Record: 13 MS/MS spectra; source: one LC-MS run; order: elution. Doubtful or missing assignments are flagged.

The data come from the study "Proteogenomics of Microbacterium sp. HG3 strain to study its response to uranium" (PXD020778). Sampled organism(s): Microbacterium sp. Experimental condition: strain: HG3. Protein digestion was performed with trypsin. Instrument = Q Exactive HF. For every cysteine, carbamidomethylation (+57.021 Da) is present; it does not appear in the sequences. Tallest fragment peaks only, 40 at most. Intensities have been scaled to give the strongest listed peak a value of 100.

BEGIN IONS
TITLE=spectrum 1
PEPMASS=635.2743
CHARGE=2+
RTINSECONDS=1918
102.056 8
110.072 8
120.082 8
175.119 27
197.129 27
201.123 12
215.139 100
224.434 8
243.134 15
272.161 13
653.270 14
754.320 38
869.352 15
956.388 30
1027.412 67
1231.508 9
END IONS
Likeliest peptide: EIASDTSEMMR
Conf.: secure
Competing matches: -
Elemental formula: C49H84N14O21S2
Theoretical neutral mass: 1268.5377 Da
Precursor mass error: -2.9 ppm
Measured neutral mass: 1268.534 Da
Order not fixed by the main ion series: E1-I2, S7-M10
Annotated peaks: 175.12 y1 +R, 653.27 y5, 754.32 y6 +T, 869.35 y7 +D, 956.39 y8 +S, 1027.41 y9 +A, 243.13 b2 +EI, 102.06 a1, 215.14 a2, 272.16 IAS internal

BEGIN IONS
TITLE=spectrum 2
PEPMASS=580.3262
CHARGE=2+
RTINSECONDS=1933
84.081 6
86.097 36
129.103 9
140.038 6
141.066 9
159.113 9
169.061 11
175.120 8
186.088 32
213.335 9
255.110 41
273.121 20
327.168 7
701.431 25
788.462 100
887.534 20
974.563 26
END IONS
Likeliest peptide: ANSVSGGVTVLR
Conf.: probable
Competing matches: -
Elemental formula: C48H86N16O17
Theoretical neutral mass: 1158.6357 Da
Precursor mass error: +1.9 ppm
Measured neutral mass: 1158.638 Da
Order not fixed by the main ion series: A1-N2, G6-L11
Annotated peaks: 175.12 y1 +R, 701.43 y7, 788.46 y8 +S, 887.53 y9 +V, 974.56 y10 +S, 186.09 b2 +AN, 273.12 b3 +S, 169.06 b2-17, 255.11 b3-18, 86.10 imm. L/I

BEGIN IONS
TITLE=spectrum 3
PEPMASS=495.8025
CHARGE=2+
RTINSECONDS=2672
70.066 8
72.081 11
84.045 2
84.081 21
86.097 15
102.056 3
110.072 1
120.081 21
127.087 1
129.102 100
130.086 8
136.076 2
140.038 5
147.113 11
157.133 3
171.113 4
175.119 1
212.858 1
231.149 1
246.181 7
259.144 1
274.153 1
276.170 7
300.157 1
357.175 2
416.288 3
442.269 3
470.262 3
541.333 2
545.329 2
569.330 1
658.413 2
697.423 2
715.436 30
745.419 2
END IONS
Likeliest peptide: FKGLEGLVK
Conf.: secure
Competing matches: -
Elemental formula: C47H79N11O12
Theoretical neutral mass: 989.5910 Da
Precursor mass error: -0.5 ppm
Measured neutral mass: 989.590 Da
Order not fixed by the main ion series: F1-K2, G6-L7
Annotated peaks: 147.11 y1 +K, 246.18 y2 +V, 416.29 y4 +GL, 545.33 y5 +E, 658.41 y6 +L, 715.44 y7 +G, 276.17 b2 +FK, 745.42 b7, 129.10 y1-18, 130.09 y1-17, 697.42 y7-18, 259.14 b2-17, 171.11 GL internal, 300.16 GLE internal, 357.18 GLEG internal, 72.08 imm. V, 84.05 imm. E-18, 84.08 imm. K-17, 86.10 imm. L/I, 102.06 imm. E, 120.08 imm. F

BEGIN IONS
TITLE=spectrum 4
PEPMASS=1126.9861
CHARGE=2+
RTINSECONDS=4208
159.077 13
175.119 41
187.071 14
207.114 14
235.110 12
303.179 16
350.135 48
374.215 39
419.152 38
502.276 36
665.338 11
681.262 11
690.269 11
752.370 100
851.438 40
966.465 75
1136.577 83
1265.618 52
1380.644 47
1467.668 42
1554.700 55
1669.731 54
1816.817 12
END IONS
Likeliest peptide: DAYSFDSSDEGLDVSYQAQR
Conf.: secure
Competing matches: -
Elemental formula: C95H137N25O39
Theoretical neutral mass: 2251.9505 Da
Precursor mass error: +3.1 ppm
Measured neutral mass: 2251.958 Da
Order not fixed by the main ion series: D1-A2, G11-L12
Annotated peaks: 175.12 y1 +R, 303.18 y2 +Q, 374.22 y3 +A, 502.28 y4 +Q, 665.34 y5 +Y, 752.37 y6 +S, 851.44 y7 +V, 966.47 y8 +D, 1136.58 y10 +GL, 1265.62 y11 +E, 1380.64 y12 +D, 1467.67 y13 +S, 1554.70 y14 +S, 1669.73 y15 +D, 1816.82 y16 +F, 187.07 b2 +DA, 350.14 b3 +Y, 159.08 a2, 207.11 AY-28 internal, 235.11 AY internal

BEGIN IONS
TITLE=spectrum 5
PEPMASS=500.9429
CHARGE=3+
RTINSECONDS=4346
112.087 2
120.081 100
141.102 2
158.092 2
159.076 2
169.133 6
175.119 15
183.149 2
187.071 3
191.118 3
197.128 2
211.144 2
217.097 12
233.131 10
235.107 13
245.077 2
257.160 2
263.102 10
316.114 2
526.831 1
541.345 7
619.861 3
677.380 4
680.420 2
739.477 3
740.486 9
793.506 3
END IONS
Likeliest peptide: FDADELLRPVAVR
Conf.: probable
Competing matches: -
Elemental formula: C67H109N19O20
Theoretical neutral mass: 1499.8096 Da
Precursor mass error: -1.8 ppm
Measured neutral mass: 1499.807 Da
Order not fixed by the main ion series: A3-D4, E5-R8, P9-V12
Annotated peaks: 175.12 y1 +R, 541.35 y5, 526.83 y9^2, 619.86 y11^2 +AD, 677.38 y12^2 +D, 263.10 b2 +FD, 158.09 y1-17, 257.16 y2-17, 680.42 y6-17, 793.51 y7-17, 235.11 a2, 159.08 DA-28 internal, 169.13 PV-28 internal, 187.07 DA internal, 197.13 PV internal, 245.08 DE internal, 316.11 ADE internal, 112.09 imm. R-17, 120.08 imm. F

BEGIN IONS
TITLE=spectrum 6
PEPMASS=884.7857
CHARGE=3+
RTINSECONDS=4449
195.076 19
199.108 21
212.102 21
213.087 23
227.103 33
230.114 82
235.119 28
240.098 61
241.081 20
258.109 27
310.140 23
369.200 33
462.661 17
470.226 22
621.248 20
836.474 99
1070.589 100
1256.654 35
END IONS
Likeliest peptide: QEPETAALWSLGLGEPHPVSAIHGR
Conf.: uncertain
Competing matches: -
Measured neutral mass: 2651.335 Da
Annotated peaks: 369.20 y3 +HGR, 836.47 y8, 1070.59 y10 +PH, 1256.65 y12 +GE, 258.11 b2 +QE, 240.10 b2-18, 241.08 b2-17, 230.11 a2, 199.11 EP-28 internal, 227.10 EP internal, 235.12 PH internal, 470.23 PETAA internal

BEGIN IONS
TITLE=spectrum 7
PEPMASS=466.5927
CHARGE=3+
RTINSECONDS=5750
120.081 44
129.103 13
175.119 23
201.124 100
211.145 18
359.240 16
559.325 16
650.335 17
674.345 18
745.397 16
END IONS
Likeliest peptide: DITPLLADAEALR
Conf.: probable
Competing matches: -
Elemental formula: C61H104N16O21
Theoretical neutral mass: 1396.7562 Da
Precursor mass error: +0.1 ppm
Measured neutral mass: 1396.756 Da
Order not fixed by the main ion series: D1-L6, A9-E10, A11-L12
Annotated peaks: 175.12 y1 +R, 359.24 y3 +AL, 559.33 y5 +AE, 674.35 y6 +D, 745.40 y7 +A, 201.12 a2, 211.15 PL internal

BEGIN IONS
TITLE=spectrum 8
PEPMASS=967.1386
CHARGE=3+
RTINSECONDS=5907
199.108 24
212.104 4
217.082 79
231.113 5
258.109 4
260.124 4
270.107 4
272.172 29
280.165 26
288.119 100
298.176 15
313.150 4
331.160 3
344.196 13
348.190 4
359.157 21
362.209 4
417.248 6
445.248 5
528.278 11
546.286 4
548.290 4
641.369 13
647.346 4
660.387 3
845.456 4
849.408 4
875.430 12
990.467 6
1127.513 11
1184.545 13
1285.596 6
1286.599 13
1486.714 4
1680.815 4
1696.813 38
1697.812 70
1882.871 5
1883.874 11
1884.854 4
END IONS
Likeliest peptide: TDAAPTVFTLWPNSLTGHDQTTSWPR
Conf.: probable
Competing matches: -
Elemental formula: C130H191N35O41
Theoretical neutral mass: 2898.3937 Da
Precursor mass error: +0.1 ppm
Measured neutral mass: 2898.394 Da
Order not fixed by the main ion series: T1-D2, P5-L10, P12-L15, Q20-W24, P25-R26
Annotated peaks: 272.17 y2 +PR, 875.43 y7, 990.47 y8 +D, 1127.51 y9 +H, 1184.55 y10 +G, 1285.60 y11 +T, 1696.81 y15, 1882.87 y16 +W, 217.08 b2 +TD, 288.12 b3 +A, 359.16 b4 +A, 270.11 b3-18, 260.12 a3, 331.16 a4, 199.11 PT internal, 212.10 PN internal, 258.11 DAA internal, 280.17 PTV-18 internal, 298.18 PTV internal, 344.20 FTL-18 internal, 348.19 TVF internal, 362.21 FTL internal, 445.25 PTVF internal, 548.29 FTLW internal, 1697.81 y15 isotope, 1883.87 y16 isotope

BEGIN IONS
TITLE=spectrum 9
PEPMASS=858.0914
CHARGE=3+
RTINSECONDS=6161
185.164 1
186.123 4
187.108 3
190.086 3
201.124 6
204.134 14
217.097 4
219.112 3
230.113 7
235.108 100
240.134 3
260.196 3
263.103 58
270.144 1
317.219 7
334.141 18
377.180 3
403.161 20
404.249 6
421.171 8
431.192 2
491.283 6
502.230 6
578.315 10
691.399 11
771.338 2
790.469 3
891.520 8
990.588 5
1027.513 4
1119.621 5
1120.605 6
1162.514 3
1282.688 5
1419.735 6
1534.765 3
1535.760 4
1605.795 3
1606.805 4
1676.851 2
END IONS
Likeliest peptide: DFASVTQFAADHYEVTVLSSSLGK
Conf.: secure
Competing matches: -
Elemental formula: C115H174N28O39
Theoretical neutral mass: 2571.2493 Da
Precursor mass error: +1.2 ppm
Measured neutral mass: 2571.252 Da
Order not fixed by the main ion series: D1-F2, V5-F8, G23-K24
Annotated peaks: 204.13 y2 +GK, 317.22 y3 +L, 404.25 y4 +S, 491.28 y5 +S, 578.32 y6 +S, 691.40 y7 +L, 790.47 y8 +V, 891.52 y9 +T, 990.59 y10 +V, 1119.62 y11 +E, 1282.69 y12 +Y, 1419.74 y13 +H, 1534.77 y14 +D, 1605.80 y15 +A, 1676.85 y16 +A, 263.10 b2 +DF, 334.14 b3 +A, 421.17 b4 +S, 186.12 y2-18, 187.11 y2-17, 403.16 b4-18, 502.23 b5-18, 235.11 a2, 201.12 VT internal, 219.11 FA internal, 230.11 TQ internal, 377.18 TQF internal, 1535.76 y14 isotope, 1606.81 y15 isotope

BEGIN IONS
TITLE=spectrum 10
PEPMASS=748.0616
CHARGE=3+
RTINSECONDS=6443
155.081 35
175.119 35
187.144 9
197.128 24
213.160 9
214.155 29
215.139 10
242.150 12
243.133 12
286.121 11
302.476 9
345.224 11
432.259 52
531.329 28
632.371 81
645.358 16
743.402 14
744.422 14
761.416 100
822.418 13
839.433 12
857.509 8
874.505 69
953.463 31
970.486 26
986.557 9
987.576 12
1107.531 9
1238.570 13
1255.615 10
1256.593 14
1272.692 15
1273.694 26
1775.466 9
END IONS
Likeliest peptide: QLLFEHAMPGMLLETVSGIR
Conf.: secure
Competing matches: -
Elemental formula: C100H164N26O28S2
Theoretical neutral mass: 2241.1650 Da
Precursor mass error: -0.9 ppm
Measured neutral mass: 2241.163 Da
Order not fixed by the main ion series: Q1-L2, L3-A7, P9-M11, G18-I19
Annotated peaks: 175.12 y1 +R, 345.22 y3 +GI, 432.26 y4 +S, 531.33 y5 +V, 632.37 y6 +T, 761.42 y7 +E, 874.51 y8 +L, 987.58 y9 +L, 1272.69 y12 +PGM, 242.15 b2 +QL, 839.43 b7, 970.49 b8 +M, 1255.62 b11 +PGM, 743.40 y7-18, 822.42 b7-17, 953.46 b8-17, 1107.53 b10-17, 1238.57 b11-17, 214.16 a2, 155.08 PG internal, 215.14 LE-28 internal, 243.13 LE internal, 286.12 MPG internal

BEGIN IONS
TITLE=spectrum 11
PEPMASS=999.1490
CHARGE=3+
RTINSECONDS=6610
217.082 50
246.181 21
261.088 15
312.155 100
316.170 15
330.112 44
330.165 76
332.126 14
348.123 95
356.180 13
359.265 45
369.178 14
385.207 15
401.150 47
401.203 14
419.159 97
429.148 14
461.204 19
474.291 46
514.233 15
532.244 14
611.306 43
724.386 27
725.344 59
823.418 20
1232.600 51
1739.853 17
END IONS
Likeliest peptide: LSEMAPPSSIQDAWSSTLRDYADDLVK
Conf.: probable
Competing matches: -
Elemental formula: C130H203N33O46S
Theoretical neutral mass: 2994.4281 Da
Precursor mass error: -1.0 ppm
Measured neutral mass: 2994.425 Da
Order not fixed by the main ion series: L1-E3, P6-D12, A13-D20, Y21-D23, V26-K27
Annotated peaks: 246.18 y2 +VK, 359.27 y3 +L, 474.29 y4 +D, 823.42 y7 +YAD, 1739.85 y15, 1232.60 y22^2, 330.17 b3 +LSE, 461.20 b4 +M, 532.24 b5 +A, 312.16 b3-18, 514.23 b5-18, 217.08 SE internal, 261.09 EM internal, 330.11 SEM-18 internal, 332.13 EMA internal, 348.12 SEM internal, 369.18 PPSS internal, 385.21 PSSI internal, 419.16 SEMA internal

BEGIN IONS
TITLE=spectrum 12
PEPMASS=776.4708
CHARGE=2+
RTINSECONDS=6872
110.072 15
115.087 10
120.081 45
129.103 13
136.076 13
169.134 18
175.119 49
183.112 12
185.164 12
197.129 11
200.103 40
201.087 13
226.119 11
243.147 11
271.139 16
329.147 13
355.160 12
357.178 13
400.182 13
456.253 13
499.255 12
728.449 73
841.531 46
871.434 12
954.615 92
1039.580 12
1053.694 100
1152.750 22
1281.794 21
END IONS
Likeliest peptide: AAGAEVVILPMLVLR
Conf.: secure
Competing matches: -
Elemental formula: C71H126N18O18S
Theoretical neutral mass: 1550.9218 Da
Precursor mass error: +3.4 ppm
Measured neutral mass: 1550.927 Da
Order not fixed by the main ion series: A1-G3, P10-L14
Annotated peaks: 175.12 y1 +R, 728.45 y6, 841.53 y7 +L, 954.62 y8 +I, 1152.75 y10 +VV, 1281.79 y11 +E, 200.10 b3 +AAG, 271.14 b4 +A, 400.18 b5 +E, 499.26 b6 +V, 115.09 a2, 243.15 a4, 201.09 AE internal, 329.15 AGAE internal, 357.18 GAEV internal

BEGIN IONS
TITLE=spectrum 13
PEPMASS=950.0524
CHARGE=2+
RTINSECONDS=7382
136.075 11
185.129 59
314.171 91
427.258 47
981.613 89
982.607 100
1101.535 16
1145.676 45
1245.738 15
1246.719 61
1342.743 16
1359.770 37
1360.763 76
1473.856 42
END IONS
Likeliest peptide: LAELLNTYPVALLELAR
Conf.: probable
Competing matches: -
Elemental formula: C88H147N21O25
Theoretical neutral mass: 1898.0877 Da
Precursor mass error: +1.3 ppm
Measured neutral mass: 1898.090 Da
Order not fixed by the main ion series: L1-A2, T7-Y8, P9-R17
Annotated peaks: 981.61 y9, 1245.74 y11 +TY, 1359.77 y12 +N, 185.13 b2 +LA, 314.17 b3 +E, 427.26 b4 +L, 1342.74 y12-17, 136.08 imm. Y